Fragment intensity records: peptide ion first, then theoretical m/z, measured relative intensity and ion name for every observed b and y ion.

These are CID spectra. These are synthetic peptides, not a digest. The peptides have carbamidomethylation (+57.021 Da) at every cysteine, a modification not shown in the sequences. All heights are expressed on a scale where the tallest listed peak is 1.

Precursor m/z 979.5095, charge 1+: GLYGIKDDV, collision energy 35
<pre>
334.176=0.02 [b3]
391.198=0.16 [b4]
476.235=0.92 [y4]
504.282=0.32 [b5]
589.319=0.11 [y5]
632.377=0.05 [b6]
646.341=0.36 [y6]
747.404=0.55 [b7]
809.404=0.51 [y7]
862.430=1.00 [b8]
922.488=0.01 [y8]
</pre>

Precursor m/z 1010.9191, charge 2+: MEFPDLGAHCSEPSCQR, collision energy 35
<pre>
303.178=0.01 [y2]
408.159=0.07 [b3]
463.208=0.02 [y3]
499.724=0.02 [b9++]
505.212=0.01 [b4]
550.240=0.07 [y4]
580.732=0.04 [y9++]
616.251=0.03 [y10++]
620.238=0.05 [b5]
644.761=0.02 [y11++]
647.293=0.74 [y5]
687.776=0.03 [b12++]
701.304=0.40 [y12++]
733.323=0.07 [b6]
736.303=0.06 [b13++]
758.817=0.10 [y13++]
776.336=0.11 [y6]
790.344=0.05 [b7]
807.343=1.00 [y14++]
861.381=0.08 [b8]
863.368=0.26 [y7]
880.878=0.95 [y15++]
945.399=0.03 [y16++]
998.440=0.12 [b9]
1023.398=0.30 [y8]
1158.471=0.10 [b10]
1160.457=0.42 [y9]
1231.494=0.16 [y10]
1245.503=0.08 [b11]
1288.516=0.42 [y11]
1374.545=0.39 [b12]
1401.600=0.23 [y12]
1471.598=0.01 [b13]
1516.627=0.03 [y13]
1613.679=0.08 [y14]
1718.661=0.02 [b15]
1846.719=0.04 [b16]
</pre>

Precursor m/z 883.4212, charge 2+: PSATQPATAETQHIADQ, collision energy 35
<pre>
357.177=0.03 [b4]
446.225=0.02 [y4]
485.235=0.21 [b5]
582.288=0.01 [b6]
583.283=0.10 [y5]
641.307=0.03 [y12++]
653.325=0.04 [b7]
660.813=0.18 [b13++]
711.342=0.04 [y6]
717.355=0.21 [b14++]
752.873=0.16 [b15++]
754.373=0.07 [b8]
755.860=0.04 [y14++]
791.379=0.05 [y15++]
810.387=1.00 [b16++]
812.390=0.14 [y7]
825.410=0.08 [b9]
834.895=0.06 [y16++]
941.432=0.10 [y8]
954.453=0.07 [b10]
1012.469=0.17 [y9]
1055.500=0.02 [b11]
1113.517=0.12 [y10]
1183.559=0.07 [b12]
1184.554=0.08 [y11]
1281.607=0.95 [y12]
1320.618=0.07 [b13]
1409.666=0.04 [y13]
1433.702=0.05 [b14]
1504.739=0.01 [b15]
1510.713=0.02 [y14]
1581.750=0.01 [y15]
1619.766=0.01 [b16]
</pre>

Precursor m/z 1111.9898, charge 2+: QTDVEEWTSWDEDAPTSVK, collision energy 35
<pre>
333.213=0.02 [y3]
434.261=0.02 [y4]
444.209=0.04 [b4]
531.314=0.52 [y5]
573.251=0.06 [b5]
574.267=0.03 [y10++]
602.351=0.38 [y6]
668.307=0.01 [y12++]
702.294=0.08 [b6]
717.378=0.16 [y7]
761.346=0.03 [y13++]
825.868=0.04 [y14++]
846.420=0.23 [y8]
888.373=0.19 [b7]
890.389=0.06 [y15++]
939.923=0.03 [y16++]
961.447=0.74 [y9]
989.421=0.19 [b8]
997.437=0.03 [y17++]
1047.961=0.03 [y18++]
1076.453=0.10 [b9]
1147.527=0.54 [y10]
1234.559=0.99 [y11]
1262.532=0.11 [b10]
1335.606=1.00 [y12]
1377.559=0.09 [b11]
1506.602=0.06 [b12]
1521.686=0.48 [y13]
1621.629=0.14 [b13]
1650.728=0.25 [y14]
1692.666=0.20 [b14]
1779.771=0.17 [y15]
1878.839=0.03 [y16]
1890.766=0.02 [b16]
1993.866=0.02 [y17]
</pre>

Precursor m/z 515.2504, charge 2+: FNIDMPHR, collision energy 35
<pre>
175.119=0.10 [y1]
262.119=0.84 [b2]
270.639=0.01 [y4++]
312.178=0.06 [y2]
328.153=0.02 [y5++]
375.203=0.19 [b3]
384.695=0.17 [y6++]
409.231=0.80 [y3]
441.716=0.36 [y7++]
490.230=0.47 [b4]
540.271=0.76 [y4]
621.270=0.17 [b5]
655.298=1.00 [y5]
718.323=0.02 [b6]
768.382=0.84 [y6]
855.382=0.13 [b7]
882.425=0.07 [y7]
</pre>

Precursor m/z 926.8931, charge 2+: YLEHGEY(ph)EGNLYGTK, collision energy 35
<pre>
277.155=0.02 [b2]
305.182=0.09 [y3]
406.197=0.02 [b3]
441.222=0.01 [y8++]
468.245=0.20 [y4]
486.679=0.06 [b7++]
543.256=0.18 [b4]
551.200=0.02 [b8++]
562.737=0.01 [y9++]
581.329=0.10 [y5]
600.278=0.07 [b5]
627.258=0.04 [y10++]
636.732=0.03 [b10++]
655.769=0.04 [y11++]
693.274=0.06 [b11++]
695.372=0.05 [y6]
724.298=1.00 [y12++]
729.320=0.14 [b6]
752.394=0.21 [y7]
788.819=0.17 [y13++]
803.317=0.03 [b13++]
845.361=0.08 [y14++]
853.840=0.08 [b14++]
881.436=0.18 [y8]
972.350=0.11 [b7]
1101.392=0.14 [b8]
1124.466=0.24 [y9]
1158.414=0.02 [b9]
1253.509=0.11 [y10]
1272.457=0.17 [b10]
1310.530=0.84 [y11]
1385.541=0.28 [b11]
1447.589=0.09 [y12]
1548.604=0.21 [b12]
1605.626=0.03 [b13]
1689.716=0.01 [y14]
1706.673=0.02 [b14]
</pre>

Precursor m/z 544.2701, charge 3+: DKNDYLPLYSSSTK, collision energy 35
<pre>
318.635=0.02 [b5++]
335.193=0.01 [y3]
336.664=0.03 [y6++]
375.177=0.14 [b6++]
422.225=0.03 [y4]
423.703=0.13 [b7++]
441.732=1.00 [y8++]
480.245=0.16 [b8++]
498.274=0.04 [y9++]
509.257=0.08 [y5]
561.777=0.10 [b9++]
605.293=0.04 [b10++]
636.262=0.12 [b5]
637.319=0.04 [y11++]
672.320=0.15 [y6]
692.325=0.03 [b12++]
694.341=0.02 [y12++]
742.849=0.01 [b13++]
749.346=0.37 [b6]
785.404=0.04 [y7]
882.457=0.26 [y8]
959.483=0.02 [b8]
</pre>